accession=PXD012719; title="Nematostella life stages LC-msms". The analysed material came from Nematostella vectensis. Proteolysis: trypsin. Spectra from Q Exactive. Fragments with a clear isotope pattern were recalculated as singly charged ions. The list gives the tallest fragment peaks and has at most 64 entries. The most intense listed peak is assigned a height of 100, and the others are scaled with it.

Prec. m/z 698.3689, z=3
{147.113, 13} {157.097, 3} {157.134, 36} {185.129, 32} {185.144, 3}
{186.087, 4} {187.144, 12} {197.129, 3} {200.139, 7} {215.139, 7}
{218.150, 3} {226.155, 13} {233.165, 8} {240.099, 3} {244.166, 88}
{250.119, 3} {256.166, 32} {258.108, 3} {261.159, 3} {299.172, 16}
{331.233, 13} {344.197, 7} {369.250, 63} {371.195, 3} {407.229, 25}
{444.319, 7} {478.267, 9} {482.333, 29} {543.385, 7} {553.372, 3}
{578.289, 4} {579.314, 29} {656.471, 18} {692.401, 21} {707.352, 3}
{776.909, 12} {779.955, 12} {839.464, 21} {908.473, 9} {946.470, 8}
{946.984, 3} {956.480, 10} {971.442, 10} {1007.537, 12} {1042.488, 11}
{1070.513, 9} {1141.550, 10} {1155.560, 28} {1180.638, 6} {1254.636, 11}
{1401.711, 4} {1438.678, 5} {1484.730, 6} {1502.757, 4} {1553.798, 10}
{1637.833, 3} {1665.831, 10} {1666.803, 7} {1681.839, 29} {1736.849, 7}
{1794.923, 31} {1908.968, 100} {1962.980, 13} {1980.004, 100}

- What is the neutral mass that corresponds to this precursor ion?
  2092.085 Da, calculated as (m/z − 1.00728) × 3.

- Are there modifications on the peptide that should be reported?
  No.

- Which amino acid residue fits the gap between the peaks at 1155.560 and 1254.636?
  The gap amounts to 99.076; the matching residue is valine (V) at residue mass 99.068.

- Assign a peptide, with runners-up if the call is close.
  IANLELRDDDVFLTAYPK
Confidence: 0.99

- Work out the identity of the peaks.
  y1 (147.113) | y2 (244.166) | y3 (407.229) | y4 (478.267) | y5 (579.314) | y6 (692.401) | y7 (839.464) | y13^2 (776.909) | y14 (1681.839) | y15 (1794.923) | y16 (1908.968) | y17 (1980.004) | b2 (185.129) | b3 (299.172) | b10 (1155.560) | b10^2 (578.289) | b11 (1254.636) | b12 (1401.711) | y2-18 (226.155) | y16-17^2 (946.470) | y17-17 (1962.980) | b8-17 (908.473) | a2 (157.134) | int AN (186.087) | int LT-28 (187.144) | int LT-18 (197.129) | int LT (215.139) | int FL-28 (233.165) | int FL (261.159)

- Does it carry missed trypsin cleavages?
  missed=1; after R7.

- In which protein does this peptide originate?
  Sulfotransferase domain-containing protein (NEMVEDRAFT_v1g78952, A7REY6), residues 21 to 38; the same sequence is also encoded elsewhere (other genes: 1).